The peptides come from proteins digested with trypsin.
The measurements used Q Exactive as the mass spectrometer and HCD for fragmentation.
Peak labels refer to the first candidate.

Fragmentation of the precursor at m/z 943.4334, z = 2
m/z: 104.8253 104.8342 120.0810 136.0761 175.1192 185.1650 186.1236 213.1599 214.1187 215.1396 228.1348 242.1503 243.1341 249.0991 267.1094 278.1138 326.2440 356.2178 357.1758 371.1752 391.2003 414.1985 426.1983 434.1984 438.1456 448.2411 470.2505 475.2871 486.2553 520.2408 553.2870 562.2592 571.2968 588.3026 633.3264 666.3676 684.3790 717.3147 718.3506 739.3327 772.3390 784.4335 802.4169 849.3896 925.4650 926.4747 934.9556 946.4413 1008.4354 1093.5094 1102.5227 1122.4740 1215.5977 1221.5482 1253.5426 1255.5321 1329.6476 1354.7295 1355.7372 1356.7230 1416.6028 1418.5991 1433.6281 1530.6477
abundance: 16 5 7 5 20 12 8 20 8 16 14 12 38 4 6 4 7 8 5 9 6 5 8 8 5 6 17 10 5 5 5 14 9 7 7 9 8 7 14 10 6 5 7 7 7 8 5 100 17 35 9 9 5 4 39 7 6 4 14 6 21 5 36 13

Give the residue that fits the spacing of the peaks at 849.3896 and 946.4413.
For a gap of 97.0517, the match is proline (P), with residue mass 97.0528.

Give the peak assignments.
y1 +R at 175.1192 | y4 +SGD at 434.1984 | y5 +Q at 562.2592 | y7 +GV at 718.3506 | y8 +M at 849.3896 | y9 +P at 946.4413 | y10 +F at 1093.5094 | y11 +C[Carbamidomethyl] at 1253.5426 | y12 +Y at 1416.6028 | y13 +N at 1530.6477 | b2 +LE at 243.1341 | b3 +L at 356.2178 | b5 +NY at 633.3264 | a2 at 215.1396 | int LN at 228.1348 | int NY at 278.1138 | int ELN at 357.1758 | int LNY at 391.2003 | int NYC[Carbamidomethyl] at 438.1456 | int ELNY at 520.2408 | imm. F at 120.0810 | imm. Y at 136.0761

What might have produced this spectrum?
LELNYC[Carbamidomethyl]FPMGVQSGDR (confidence 99%)

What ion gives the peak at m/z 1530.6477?
The peak at m/z 1530.6477 is assigned to y13, which represents the last 13 residues (NYCFPMGVQSGDR), charge 1+.

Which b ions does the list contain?
b2, b3 and b5.